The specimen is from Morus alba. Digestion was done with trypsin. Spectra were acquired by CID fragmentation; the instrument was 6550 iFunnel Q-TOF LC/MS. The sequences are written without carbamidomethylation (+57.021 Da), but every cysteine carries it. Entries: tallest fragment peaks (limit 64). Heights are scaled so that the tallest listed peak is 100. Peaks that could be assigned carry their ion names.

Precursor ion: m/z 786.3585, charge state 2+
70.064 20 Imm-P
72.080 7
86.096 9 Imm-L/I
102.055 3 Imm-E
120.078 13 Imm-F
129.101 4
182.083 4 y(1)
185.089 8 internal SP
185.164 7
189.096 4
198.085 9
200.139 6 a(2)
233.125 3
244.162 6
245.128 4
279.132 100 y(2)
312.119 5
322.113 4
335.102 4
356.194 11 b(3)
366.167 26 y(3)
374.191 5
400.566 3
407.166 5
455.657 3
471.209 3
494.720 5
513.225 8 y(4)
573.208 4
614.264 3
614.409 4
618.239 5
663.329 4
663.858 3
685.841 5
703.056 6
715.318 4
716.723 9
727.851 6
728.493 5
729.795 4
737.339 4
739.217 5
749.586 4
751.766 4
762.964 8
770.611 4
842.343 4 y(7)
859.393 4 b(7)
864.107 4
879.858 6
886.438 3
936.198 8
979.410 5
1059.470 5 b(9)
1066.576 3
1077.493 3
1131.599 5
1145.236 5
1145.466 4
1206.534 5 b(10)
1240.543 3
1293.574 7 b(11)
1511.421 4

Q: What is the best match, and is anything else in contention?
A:
  NIQTCLEEAFSPY (confident, 99%)

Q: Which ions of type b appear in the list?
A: b3, b7, b9, b10 and b11.